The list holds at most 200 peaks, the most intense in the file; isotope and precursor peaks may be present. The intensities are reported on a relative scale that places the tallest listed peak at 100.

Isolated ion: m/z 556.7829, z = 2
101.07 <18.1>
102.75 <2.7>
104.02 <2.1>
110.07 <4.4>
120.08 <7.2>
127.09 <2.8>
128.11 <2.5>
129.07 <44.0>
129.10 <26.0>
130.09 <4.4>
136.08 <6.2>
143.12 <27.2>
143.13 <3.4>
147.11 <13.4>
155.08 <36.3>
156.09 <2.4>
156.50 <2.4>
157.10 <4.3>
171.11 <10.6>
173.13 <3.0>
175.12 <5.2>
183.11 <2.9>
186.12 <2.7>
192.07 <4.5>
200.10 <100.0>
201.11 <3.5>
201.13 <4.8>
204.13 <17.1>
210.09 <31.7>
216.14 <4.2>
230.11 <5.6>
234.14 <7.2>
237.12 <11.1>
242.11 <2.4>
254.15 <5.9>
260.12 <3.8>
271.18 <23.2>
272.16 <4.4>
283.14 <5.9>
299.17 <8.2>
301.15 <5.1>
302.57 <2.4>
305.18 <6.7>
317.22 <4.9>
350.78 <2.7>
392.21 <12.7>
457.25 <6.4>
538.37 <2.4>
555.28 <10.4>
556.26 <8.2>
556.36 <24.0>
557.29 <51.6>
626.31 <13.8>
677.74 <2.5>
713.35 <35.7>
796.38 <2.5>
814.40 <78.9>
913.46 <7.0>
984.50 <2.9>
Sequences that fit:
1. GAAVTSAYSASK, confident, 99%
PTMs: none
Molecular formula: C47H77N13O18
Theoretical neutral mass: 1111.5510 Da
Mass error: +0.3 ppm
Matched intensity: 62%
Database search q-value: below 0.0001
Source protein: Uncharacterized oxidoreductase YoxD (yoxD, P14802)
Protein's organism: Bacillus subtilis
Observed mass: 1111.551 Da
Order not shown by the fragments: G1-A2, A7-Y8
Peak identities: y1+ at 147.11; y2+ at 234.14; y3+ at 305.18; y4+ at 392.21; y6+ at 626.31; y7+ at 713.35; y8+ at 814.40; y9+ at 913.46; y10+ at 984.50; b2+ at 129.07; b3+ at 200.10; b4+ at 299.17; y1-H2O+ at 129.10; y1-NH3+ at 130.09; y2-H2O+ at 216.14; y8-H2O+ at 796.38; a2+ at 101.07; a4+ at 271.18; internal AV-CO at 143.12; internal AV at 171.11; internal VT-CO at 173.13; internal VT-H2O at 183.11; internal VT at 201.13; internal TSA-H2O at 242.11; internal TSA at 260.12; immonium Y at 136.08; b3+ isotope at 201.11

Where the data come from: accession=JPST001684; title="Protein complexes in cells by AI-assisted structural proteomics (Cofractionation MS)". Taxon: Bacillus subtilis subsp. subtilis str. 168. The sample: strain: 168. Peptides were generated by digestion with trypsin. MS used: Q Exactive.